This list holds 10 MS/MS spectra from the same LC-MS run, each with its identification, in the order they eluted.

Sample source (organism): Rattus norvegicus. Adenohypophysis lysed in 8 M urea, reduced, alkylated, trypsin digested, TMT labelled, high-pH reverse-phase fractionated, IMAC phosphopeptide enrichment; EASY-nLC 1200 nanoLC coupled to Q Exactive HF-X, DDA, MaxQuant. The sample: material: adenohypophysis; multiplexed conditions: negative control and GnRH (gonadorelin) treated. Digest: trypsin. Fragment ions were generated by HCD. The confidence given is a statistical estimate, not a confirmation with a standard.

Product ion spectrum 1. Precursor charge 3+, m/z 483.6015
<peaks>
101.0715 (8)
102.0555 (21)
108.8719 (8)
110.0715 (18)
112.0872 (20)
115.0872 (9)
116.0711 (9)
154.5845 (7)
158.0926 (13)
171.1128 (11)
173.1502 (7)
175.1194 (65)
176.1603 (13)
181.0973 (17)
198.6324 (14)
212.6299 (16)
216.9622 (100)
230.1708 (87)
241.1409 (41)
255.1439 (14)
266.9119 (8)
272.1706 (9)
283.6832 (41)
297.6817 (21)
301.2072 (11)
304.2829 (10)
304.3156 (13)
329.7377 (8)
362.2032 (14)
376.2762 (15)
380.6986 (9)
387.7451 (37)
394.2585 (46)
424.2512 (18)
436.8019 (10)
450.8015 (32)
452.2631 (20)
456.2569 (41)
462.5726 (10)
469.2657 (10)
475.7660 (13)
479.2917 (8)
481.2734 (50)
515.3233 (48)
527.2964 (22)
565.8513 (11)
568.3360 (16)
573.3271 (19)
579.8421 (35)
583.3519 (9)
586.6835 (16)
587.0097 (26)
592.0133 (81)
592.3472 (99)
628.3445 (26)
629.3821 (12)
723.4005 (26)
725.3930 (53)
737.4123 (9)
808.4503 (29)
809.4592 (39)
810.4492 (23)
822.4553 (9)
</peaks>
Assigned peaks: 102.0555 -> imm(E) | 110.0715 -> imm(H) | 112.0872 -> imm(R-NH3) | 158.0926 -> y1-NH3 | 175.1194 -> y1 | 212.6299 -> b2²⁺ | 230.1708 -> tag ion | 241.1409 -> b3²⁺ | 255.1439 -> y2-NH3 | 272.1706 -> y2 | 297.6817 -> b4²⁺ | 362.2032 -> b5²⁺ | 424.2512 -> b2 | 456.2569 -> y4 | 481.2734 -> b3 | 527.2964 -> y5 | 628.3445 -> y6 | 723.4005 -> b5 | 725.3930 -> y7
Plausible peptides: {"(+229.16)-GHGLEPTAPSPR as its M+1 isotope": 0.99}
Elemental formula: C60[13C]4H103N18[15N]O19
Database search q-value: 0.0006
From protein: Proline rich 12 (Prr12, A0A0G2K5M6)
Protein positions: 851-862
Species: Rattus norvegicus

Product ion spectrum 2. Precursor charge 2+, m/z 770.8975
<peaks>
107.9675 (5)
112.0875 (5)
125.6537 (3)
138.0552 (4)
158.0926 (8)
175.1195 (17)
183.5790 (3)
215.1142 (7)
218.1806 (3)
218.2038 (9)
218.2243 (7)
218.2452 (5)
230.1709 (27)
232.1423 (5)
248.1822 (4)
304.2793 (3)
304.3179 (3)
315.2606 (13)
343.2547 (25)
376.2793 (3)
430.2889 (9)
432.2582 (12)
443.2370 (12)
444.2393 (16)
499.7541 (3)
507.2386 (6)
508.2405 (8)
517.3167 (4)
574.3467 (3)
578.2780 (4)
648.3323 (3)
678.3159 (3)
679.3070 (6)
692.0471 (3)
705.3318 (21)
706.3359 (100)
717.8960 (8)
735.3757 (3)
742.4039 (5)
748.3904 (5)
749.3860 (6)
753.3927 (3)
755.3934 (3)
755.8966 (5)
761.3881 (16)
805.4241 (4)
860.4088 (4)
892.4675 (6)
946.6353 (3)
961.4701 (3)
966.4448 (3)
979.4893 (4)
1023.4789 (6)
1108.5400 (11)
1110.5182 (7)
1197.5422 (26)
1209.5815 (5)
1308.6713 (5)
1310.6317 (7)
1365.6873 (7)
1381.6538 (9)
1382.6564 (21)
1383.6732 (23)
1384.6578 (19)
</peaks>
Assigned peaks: 112.0875 -> imm(R-NH3) | 158.0926 -> y1-NH3 | 175.1195 -> y1 | 215.1142 -> y2-NH3 | 230.1709 -> tag ion | 232.1423 -> y2 | 315.2606 -> a1 | 343.2547 -> b1 | 430.2889 -> b2 | 432.2582 -> y4 | 517.3167 -> b3 | 574.3467 -> b4 | 648.3323 -> y6 | 735.3757 -> y7 | 761.3881 -> prec-H2O²⁺ | 805.4241 -> b7 | 892.4675 -> b8 | 961.4701 -> b9-H2O | 966.4448 -> y10 | 979.4893 -> b9 | 1023.4789 -> y11 | 1108.5400 -> b10 | 1110.5182 -> y12 | 1197.5422 -> y13 | 1209.5815 -> b11 | 1308.6713 -> b12 | 1365.6873 -> b13
Plausible peptides: {"(+229.16)-LSSGSGSSSETVGR as its M+1 isotope": 0.99}
Elemental formula: C58[13C]4H107N18[15N]O26
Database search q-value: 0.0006

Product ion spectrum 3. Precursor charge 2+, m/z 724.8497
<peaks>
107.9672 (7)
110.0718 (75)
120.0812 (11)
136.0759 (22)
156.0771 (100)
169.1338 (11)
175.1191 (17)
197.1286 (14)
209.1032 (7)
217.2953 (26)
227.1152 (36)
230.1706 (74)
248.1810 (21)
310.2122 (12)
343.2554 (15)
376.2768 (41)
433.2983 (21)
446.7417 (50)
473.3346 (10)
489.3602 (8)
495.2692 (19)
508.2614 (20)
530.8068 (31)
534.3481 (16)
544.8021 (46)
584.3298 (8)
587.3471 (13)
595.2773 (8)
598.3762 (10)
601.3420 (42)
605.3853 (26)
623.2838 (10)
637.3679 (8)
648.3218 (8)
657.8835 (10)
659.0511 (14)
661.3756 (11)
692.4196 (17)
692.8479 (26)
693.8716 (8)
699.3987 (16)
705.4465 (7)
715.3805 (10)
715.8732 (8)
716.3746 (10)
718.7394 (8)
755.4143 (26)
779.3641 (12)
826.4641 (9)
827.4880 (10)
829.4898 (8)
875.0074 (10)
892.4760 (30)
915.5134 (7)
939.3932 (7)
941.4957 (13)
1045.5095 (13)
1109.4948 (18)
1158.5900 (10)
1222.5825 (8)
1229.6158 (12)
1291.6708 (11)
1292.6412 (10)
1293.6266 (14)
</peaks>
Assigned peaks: 110.0718 -> imm(H) | 156.0771 -> y1 | 209.1032 -> y2-H2O | 227.1152 -> y2 | 230.1706 -> tag ion | 648.3218 -> b4 | 692.8479 -> prec-CH4SO²⁺ | 779.3641 -> b5 | 939.3932 -> b6 | 1109.4948 -> b8 | 1158.5900 -> b9-CH4SO | 1222.5825 -> b9 | 1229.6158 -> b10-CH4SO | 1293.6266 -> b10
Plausible peptides: {"(+229.16)-EM(+15.99)AAMC(+57.02)LGLAH": 0.95}
Elemental formula: C57[13C]4H102N15[15N]O18S3
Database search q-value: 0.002
From protein: Nucleolar protein 58 (Nop58, Q9QZ86)
Protein positions: 134-144
Species: Rattus norvegicus

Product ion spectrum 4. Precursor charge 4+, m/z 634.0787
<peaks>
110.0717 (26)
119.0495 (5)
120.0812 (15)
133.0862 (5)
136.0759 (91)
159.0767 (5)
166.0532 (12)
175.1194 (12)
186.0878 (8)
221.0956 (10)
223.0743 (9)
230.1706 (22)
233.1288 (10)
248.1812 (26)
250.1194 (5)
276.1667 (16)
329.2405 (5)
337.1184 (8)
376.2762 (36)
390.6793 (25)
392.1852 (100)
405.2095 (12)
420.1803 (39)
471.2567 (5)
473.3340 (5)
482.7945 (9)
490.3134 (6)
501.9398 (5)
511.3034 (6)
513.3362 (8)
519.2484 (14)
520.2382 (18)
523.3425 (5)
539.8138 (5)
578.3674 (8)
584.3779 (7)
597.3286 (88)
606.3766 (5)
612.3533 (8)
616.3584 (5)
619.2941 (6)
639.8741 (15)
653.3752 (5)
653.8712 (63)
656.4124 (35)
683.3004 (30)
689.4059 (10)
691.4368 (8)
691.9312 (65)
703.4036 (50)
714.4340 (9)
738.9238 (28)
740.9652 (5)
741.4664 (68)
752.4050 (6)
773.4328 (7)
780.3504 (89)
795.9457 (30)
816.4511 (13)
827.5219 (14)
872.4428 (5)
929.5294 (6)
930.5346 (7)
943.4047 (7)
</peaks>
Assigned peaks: 110.0717 -> imm(H) | 136.0759 -> imm(Y) | 159.0767 -> int(SA) | 175.1194 -> y1 | 186.0878 -> int(AN) | 230.1706 -> tag ion | 276.1667 -> y2 | 329.2405 -> b1 | 390.6793 -> y6²⁺ | 405.2095 -> y3 | 482.7945 -> b7²⁺ | 511.3034 -> b8²⁺ | 520.2382 -> y4 | 539.8138 -> b9²⁺ | 597.3286 -> b10²⁺ | 653.8712 -> b11²⁺ | 683.3004 -> y5 | 703.4036 -> b12²⁺ | 714.4340 -> b5 | 738.9238 -> b13²⁺ | 780.3504 -> y6 | 795.9457 -> b14²⁺ | 827.5219 -> b6
Plausible peptides: {"(+229.16)-VLSANLHGGDLVANYPYDETR": 0.99}
Elemental formula: C109[13C]4H174N29[15N]O36
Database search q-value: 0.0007
From protein: Carboxypeptidase E (Cpe, P15087)
Protein positions: 242-262
Species: Rattus norvegicus

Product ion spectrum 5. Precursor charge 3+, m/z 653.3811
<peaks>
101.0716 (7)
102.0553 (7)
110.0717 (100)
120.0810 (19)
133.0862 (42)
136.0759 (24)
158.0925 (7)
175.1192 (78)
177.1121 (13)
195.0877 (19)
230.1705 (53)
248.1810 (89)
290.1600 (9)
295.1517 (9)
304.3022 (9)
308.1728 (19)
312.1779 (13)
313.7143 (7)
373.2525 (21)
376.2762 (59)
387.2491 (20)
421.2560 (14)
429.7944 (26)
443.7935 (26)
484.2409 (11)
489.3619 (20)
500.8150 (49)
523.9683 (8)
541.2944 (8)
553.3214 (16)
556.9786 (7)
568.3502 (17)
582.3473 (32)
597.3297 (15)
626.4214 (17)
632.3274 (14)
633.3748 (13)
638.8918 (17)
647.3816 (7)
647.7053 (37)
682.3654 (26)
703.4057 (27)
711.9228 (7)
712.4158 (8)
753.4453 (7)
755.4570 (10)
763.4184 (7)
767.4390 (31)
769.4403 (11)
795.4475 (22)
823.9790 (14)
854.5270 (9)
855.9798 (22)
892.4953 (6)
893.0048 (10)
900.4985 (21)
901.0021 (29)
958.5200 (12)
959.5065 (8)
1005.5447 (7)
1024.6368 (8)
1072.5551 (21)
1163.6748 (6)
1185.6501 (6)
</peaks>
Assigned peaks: 102.0553 -> imm(E) | 110.0717 -> imm(H) | 195.0877 -> b2 | 230.1705 -> tag ion | 290.1600 -> b3-H2O | 308.1728 -> b3 | 313.7143 -> y3²⁺ | 376.2762 -> y1 | 421.2560 -> b4 | 489.3619 -> y2 | 626.4214 -> y3 | 647.3816 -> prec-H2O³⁺ | 647.7053 -> prec-NH3³⁺ | 711.9228 -> y11-H2O²⁺ | 712.4158 -> y11-NH3²⁺ | 755.4570 -> y4 | 769.4403 -> y12²⁺ | 854.5270 -> y5 | 1005.5447 -> b10 | 1024.6368 -> y7 | 1185.6501 -> b12-H2O
Plausible peptides: {"HGLLPSETVAVVEHIK(+229.16)": 0.99}
Elemental formula: C86[13C]4H149N22[15N]O25
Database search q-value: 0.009
From protein: Pyridoxal phosphate homeostasis protein (Plpbp, A0ABK0LN13)
Protein positions: 154-169
Species: Rattus norvegicus

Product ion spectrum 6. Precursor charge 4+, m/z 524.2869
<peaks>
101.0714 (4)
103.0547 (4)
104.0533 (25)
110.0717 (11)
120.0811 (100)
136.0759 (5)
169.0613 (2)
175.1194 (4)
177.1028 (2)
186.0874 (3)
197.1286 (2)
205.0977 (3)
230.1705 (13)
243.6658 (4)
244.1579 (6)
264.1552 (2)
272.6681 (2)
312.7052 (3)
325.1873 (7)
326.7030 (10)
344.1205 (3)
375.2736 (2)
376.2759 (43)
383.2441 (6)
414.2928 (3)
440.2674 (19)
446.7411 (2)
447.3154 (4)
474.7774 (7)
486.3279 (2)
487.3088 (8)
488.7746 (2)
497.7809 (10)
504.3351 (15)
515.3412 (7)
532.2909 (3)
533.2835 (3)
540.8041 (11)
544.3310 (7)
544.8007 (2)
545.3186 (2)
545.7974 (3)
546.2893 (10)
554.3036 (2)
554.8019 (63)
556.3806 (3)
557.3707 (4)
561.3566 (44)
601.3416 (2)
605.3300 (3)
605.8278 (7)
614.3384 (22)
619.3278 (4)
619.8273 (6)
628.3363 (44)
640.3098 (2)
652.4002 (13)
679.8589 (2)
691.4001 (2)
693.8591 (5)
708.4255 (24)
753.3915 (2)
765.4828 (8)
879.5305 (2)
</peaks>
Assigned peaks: 101.0714 -> imm(Q) | 104.0533 -> imm(M) | 110.0717 -> imm(H) | 120.0811 -> imm(F) | 177.1028 -> int(FG-CO) | 186.0874 -> int(GQ) | 205.0977 -> int(FG) | 230.1705 -> tag ion | 244.1579 -> y2-NH3²⁺ | 272.6681 -> y3-NH3²⁺ | 326.7030 -> b4²⁺ | 344.1205 -> int(NN(+0.98)N) | 376.2759 -> y1 | 383.2441 -> b5²⁺ | 414.2928 -> b2 | 440.2674 -> b6²⁺ | 486.3279 -> y2-H2O | 487.3088 -> y2-NH3 | 488.7746 -> b7-H2O²⁺ | 497.7809 -> b7²⁺ | 504.3351 -> y2 | 515.3412 -> b3 | 544.3310 -> y3-NH3 | 545.7974 -> b8-H2O²⁺ | 546.2893 -> b8-NH3²⁺ | 554.8019 -> b8²⁺ | 561.3566 -> y3 | 619.3278 -> b9-H2O²⁺ | 619.8273 -> b9-NH3²⁺ | 628.3363 -> b9²⁺ | 652.4002 -> b4 | 691.4001 -> y4-NH3 | 693.8591 -> b10²⁺ | 708.4255 -> y4 | 765.4828 -> b5 | 879.5305 -> b6
Plausible peptides: {"(+229.16)-AITHLNN(+0.98)NFMFGQK(+229.16)": 0.85, "(+229.16)-AITHLNNN(+0.98)FMFGQK(+229.16)": 0.10}
Elemental formula: C89[13C]8H150N22[15N]2O25S
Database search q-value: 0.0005
From protein: Heterogeneous nuclear ribonucleoprotein L (Hnrnpl, F1LQ48)
Protein positions: 469-482
Species: Rattus norvegicus

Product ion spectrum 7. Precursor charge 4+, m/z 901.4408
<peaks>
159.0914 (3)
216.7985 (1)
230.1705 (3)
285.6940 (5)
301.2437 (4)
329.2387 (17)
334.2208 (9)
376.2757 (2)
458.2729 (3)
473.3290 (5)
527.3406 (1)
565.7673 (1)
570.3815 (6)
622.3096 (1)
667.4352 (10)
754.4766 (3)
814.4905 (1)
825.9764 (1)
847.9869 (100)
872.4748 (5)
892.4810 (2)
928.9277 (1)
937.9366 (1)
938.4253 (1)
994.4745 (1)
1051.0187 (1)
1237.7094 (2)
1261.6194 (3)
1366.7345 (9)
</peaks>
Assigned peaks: 159.0914 -> imm(W) | 230.1705 -> tag ion | 285.6940 -> y3²⁺ | 301.2437 -> a1 | 329.2387 -> b1 | 334.2208 -> y4²⁺ | 376.2757 -> y1 | 473.3290 -> y2 | 565.7673 -> b8-H2O²⁺ | 570.3815 -> y3 | 622.3096 -> b9-H2O²⁺ | 667.4352 -> y4 | 928.9277 -> b15-H2O²⁺ | 937.9366 -> b15²⁺ | 994.4745 -> b16²⁺ | 1051.0187 -> b17²⁺ | 1261.6194 -> b9
Plausible peptides: {"(+229.16)-VQC(+57.02)HSGYSLPN(+0.98)GQDTILC(+57.02)TENGWSPPPK(+229.16) as its M+1 isotope": 0.85}
Elemental formula: C151[13C]8H243N39[15N]2O50S2
From protein: Complement factor H (Cfh, Q91YB6)
Protein positions: 414-441
Species: Rattus norvegicus

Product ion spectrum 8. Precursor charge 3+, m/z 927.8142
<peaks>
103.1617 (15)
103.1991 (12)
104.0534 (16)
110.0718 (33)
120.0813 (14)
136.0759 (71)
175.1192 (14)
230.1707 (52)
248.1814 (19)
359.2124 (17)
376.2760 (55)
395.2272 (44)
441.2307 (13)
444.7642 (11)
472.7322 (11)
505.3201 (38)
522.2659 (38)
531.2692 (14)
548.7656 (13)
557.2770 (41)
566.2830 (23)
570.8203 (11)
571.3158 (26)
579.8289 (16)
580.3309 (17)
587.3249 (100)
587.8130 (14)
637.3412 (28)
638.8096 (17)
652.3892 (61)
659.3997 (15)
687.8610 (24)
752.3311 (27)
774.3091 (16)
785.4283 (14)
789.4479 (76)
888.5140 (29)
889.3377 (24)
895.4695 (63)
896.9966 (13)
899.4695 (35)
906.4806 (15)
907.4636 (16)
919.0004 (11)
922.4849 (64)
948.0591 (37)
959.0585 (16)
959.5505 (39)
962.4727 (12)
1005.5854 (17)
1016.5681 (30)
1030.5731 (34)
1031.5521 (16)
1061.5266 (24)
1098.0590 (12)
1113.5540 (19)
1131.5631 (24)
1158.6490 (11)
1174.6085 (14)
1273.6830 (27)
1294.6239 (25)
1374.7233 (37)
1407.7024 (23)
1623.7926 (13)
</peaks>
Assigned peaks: 104.0534 -> imm(M) | 110.0718 -> imm(H) | 120.0813 -> imm(F) | 136.0759 -> imm(Y) | 230.1707 -> tag ion | 359.2124 -> b1 | 376.2760 -> y1 | 395.2272 -> y4²⁺ | 444.7642 -> y5²⁺ | 505.3201 -> y2 | 570.8203 -> y8-H2O²⁺ | 571.3158 -> y8-NH3²⁺ | 579.8289 -> y8²⁺ | 580.3309 -> y8²⁺ iso1 | 587.3249 -> b3 | 637.3412 -> y9²⁺ | 652.3892 -> y3 | 687.8610 -> y10²⁺ | 785.4283 -> b5 | 789.4479 -> y4 | 888.5140 -> y5 | 899.4695 -> b6 | 959.5505 -> y6 | 1098.0590 -> y17²⁺ | 1113.5540 -> b8-H2O | 1131.5631 -> b8 | 1158.6490 -> y8 | 1273.6830 -> y9 | 1294.6239 -> b9 | 1374.7233 -> y10 | 1407.7024 -> b10 | 1623.7926 -> b12
Plausible peptides: {"(+229.16)-ELDPTNMTYITN(+0.98)QAAVHFEK(+229.16)": 0.99}
Elemental formula: C118[13C]8H195N27[15N]2O39S
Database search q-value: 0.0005
From protein: Stress-induced-phosphoprotein 1 (Stip1, O35814)
Protein positions: 253-272
Species: Rattus norvegicus

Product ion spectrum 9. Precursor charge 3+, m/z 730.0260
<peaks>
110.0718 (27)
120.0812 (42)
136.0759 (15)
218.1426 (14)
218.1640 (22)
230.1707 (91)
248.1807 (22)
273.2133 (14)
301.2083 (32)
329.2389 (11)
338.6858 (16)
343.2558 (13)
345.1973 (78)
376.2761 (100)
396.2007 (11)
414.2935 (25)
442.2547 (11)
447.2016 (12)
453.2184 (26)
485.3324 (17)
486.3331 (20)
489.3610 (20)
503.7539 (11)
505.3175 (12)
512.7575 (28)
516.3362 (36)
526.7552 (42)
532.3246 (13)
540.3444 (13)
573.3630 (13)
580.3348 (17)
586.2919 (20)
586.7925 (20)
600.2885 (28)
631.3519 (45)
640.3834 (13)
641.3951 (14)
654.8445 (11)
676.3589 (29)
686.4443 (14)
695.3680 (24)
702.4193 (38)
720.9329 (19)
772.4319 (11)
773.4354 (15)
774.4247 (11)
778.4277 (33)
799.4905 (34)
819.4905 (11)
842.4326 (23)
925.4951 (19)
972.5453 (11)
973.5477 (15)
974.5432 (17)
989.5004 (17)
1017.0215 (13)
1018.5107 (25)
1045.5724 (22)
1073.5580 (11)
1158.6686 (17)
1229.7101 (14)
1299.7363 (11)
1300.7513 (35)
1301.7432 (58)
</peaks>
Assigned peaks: 110.0718 -> imm(H) | 120.0812 -> imm(F) | 230.1707 -> tag ion | 338.6858 -> b4²⁺ | 345.1973 -> b1 | 376.2761 -> y1 | 396.2007 -> b5²⁺ | 442.2547 -> b2 | 447.2016 -> int(PPHN(+0.98)) | 453.2184 -> b6²⁺ | 516.3362 -> y3-CH4SO | 526.7552 -> b7²⁺ | 580.3348 -> y3 | 600.2885 -> b8²⁺ | 676.3589 -> b4 | 695.3680 -> y4 | 778.4277 -> y5-CH4SO | 842.4326 -> y5 | 925.4951 -> y6-CH4SO | 989.5004 -> y6
Plausible peptides: {"(+229.16)-DPPHN(+0.98)NFFFFDGM(+15.99)K(+229.16)": 0.95, "(+229.16)-DPPHNN(+0.98)FFFFDGM(+15.99)K(+229.16)": 0.05}
Elemental formula: C97[13C]8H144N20[15N]2O27S
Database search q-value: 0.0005
From protein: SUMO-activating enzyme subunit 1 (Sae1, Q6AXQ0)
Protein positions: 325-338
Species: Rattus norvegicus

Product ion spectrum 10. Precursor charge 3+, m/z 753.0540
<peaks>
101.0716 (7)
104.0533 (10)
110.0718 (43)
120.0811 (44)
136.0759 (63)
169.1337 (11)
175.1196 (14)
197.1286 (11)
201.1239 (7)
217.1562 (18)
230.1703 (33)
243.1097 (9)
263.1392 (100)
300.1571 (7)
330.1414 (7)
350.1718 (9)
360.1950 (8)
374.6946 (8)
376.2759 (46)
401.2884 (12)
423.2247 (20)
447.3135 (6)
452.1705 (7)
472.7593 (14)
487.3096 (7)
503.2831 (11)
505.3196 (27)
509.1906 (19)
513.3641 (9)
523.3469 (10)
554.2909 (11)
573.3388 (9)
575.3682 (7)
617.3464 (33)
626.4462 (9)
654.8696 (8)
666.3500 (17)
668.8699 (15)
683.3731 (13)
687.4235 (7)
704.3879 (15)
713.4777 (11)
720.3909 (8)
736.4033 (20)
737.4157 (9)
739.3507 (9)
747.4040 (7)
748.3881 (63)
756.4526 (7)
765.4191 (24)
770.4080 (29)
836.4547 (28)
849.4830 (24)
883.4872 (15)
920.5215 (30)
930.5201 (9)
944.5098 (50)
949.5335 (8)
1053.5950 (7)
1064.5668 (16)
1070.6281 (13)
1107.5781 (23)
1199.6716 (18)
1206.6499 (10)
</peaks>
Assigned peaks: 101.0716 -> imm(Q) | 104.0533 -> imm(M) | 120.0811 -> imm(F) | 136.0759 -> imm(Y) | 230.1703 -> tag ion | 263.1392 -> y2 | 330.1414 -> int(SNQ) | 350.1718 -> y3 | 360.1950 -> int(PVY) | 617.3464 -> b4 | 720.3909 -> a5 | 748.3881 -> b5 | 944.5098 -> b7 | 1107.5781 -> b8 | 1206.6499 -> b9
Plausible peptides: {"(+229.16)-TGTQMPVYVTGITSNQSPF": 0.90}
Elemental formula: C97[13C]4H158N23[15N]O32S
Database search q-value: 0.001
From protein: Nuclear pore membrane glycoprotein 210 (Nup210, P11654)
Protein positions: 1181-1199
Species: Rattus norvegicus